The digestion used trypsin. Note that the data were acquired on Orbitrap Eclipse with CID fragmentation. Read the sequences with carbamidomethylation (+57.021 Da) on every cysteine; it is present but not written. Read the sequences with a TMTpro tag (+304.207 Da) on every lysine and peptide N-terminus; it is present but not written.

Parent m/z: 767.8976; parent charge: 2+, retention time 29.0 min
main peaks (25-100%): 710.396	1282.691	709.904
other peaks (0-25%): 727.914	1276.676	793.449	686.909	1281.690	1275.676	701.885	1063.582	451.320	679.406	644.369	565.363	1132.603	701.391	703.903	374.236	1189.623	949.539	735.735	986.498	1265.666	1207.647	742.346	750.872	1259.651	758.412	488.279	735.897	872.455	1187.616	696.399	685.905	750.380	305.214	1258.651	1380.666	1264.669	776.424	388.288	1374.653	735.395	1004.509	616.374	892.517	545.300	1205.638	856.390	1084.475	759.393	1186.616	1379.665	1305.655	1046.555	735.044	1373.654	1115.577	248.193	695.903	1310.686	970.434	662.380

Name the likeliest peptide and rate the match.
S[+79.9663]NGVNNNK
Conf.: 99%
Also possible: n/a

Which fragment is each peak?
451.320 [y1]; 565.363 [y2]; 679.406 [y3]; 793.449 [y4]; 892.517 [y5]; 949.539 [y6]; 1063.582 [y7]; 742.346 [b4]; 856.390 [b5]; 970.434 [b6]; 1084.475 [b7]; 662.380 [y3-NH3]; 776.424 [y4-NH3]; 1046.555 [y7-NH3]; 488.279 [b2-H3PO4]; 545.300 [b3-H3PO4]; 644.369 [b4-H3PO4]; 758.412 [b5-H3PO4]; 872.455 [b6-H3PO4]; 986.498 [b7-H3PO4]; 305.214 [cleaved tag]

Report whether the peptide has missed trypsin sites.
No site was missed.

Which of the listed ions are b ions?
b4, b5, b6 and b7.

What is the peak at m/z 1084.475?
m/z 1084.475, ion b7, the first 7 residues (SNGVNNN), charge 1+.